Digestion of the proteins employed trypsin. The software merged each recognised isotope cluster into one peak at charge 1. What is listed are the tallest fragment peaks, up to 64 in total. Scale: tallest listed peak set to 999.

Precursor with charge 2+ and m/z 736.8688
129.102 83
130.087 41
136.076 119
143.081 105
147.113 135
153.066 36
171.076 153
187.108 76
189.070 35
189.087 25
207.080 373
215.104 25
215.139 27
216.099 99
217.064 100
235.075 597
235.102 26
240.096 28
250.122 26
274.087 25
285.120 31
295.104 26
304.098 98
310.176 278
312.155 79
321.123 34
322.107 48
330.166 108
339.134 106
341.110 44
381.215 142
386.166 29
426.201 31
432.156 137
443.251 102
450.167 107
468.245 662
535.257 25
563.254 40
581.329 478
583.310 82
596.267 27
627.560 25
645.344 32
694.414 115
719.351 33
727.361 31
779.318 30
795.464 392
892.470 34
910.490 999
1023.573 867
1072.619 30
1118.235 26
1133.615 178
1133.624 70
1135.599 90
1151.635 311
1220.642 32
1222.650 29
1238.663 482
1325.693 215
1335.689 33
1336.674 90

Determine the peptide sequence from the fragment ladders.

For the precursor at m/z 736.8688 in charge state 2+, the neutral mass is 1471.723 Da.

y series, reading in from the C-terminus, initial value water plus a proton (19.018):
y1 147.113: +128.095 = K
y2 310.176: +163.063 = Y
y3 381.215: +71.039 = A
y4 468.245: +87.030 = S
y5 581.329: +113.084 = L/I
y6 694.414: +113.085 = L/I
y7 795.464: +101.050 = T
y8 910.490: +115.026 = D
y9 1023.573: +113.083 = L/I
y10 1151.635: +128.062 = Q
y11 1238.663: +87.028 = S
y12 1325.693: +87.030 = S
Taking the last y ion from MH+ leaves 147.04 = M(+15.99)

The b ions, taken from the N-terminus, build up from a proton (1.007):
b2 235.075: +234.068 = a gap consistent with M(+15.99) + S
b3 322.107: +87.032 = S
b4 450.167: +128.060 = Q
b5 563.254: +113.087 = L/I
b7 779.318: +216.064 = a gap consistent with D + T, or E + S

M[Oxidation]SSQLDTIISAYK matches; calculated mass 1471.723 Da. The mass differences alone cannot distinguish L from I.

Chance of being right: 99%
Peak labels: y1-H2O (129.102) | y1-NH3 (130.087) | imm Y (136.076) | y1 (147.113) | b2-CH4SO (171.076) | a2 (207.080) | internal TI (215.139) | internal SQ (216.099) | b2-H2O (217.064) | b2 (235.075) | b3-H2O (304.098) | y2 (310.176) | internal LDT-H2O (312.155) | b3 (322.107) | internal LDT (330.166) | y3 (381.215) | b4-CH4SO (386.166) | b4-H2O (432.156) | internal LDTI (443.251) | b4 (450.167) | y4 (468.245) | a5 (535.257) | b5 (563.254) | y5 (581.329) | y6 (694.414) | b7 (779.318) | y7 (795.464) | y8-H2O (892.470) | y8 (910.490) | y9 (1023.573) | y10-H2O (1133.624) | y10 (1151.635) | y11-H2O (1220.642) | y11 (1238.663) | y12 (1325.693)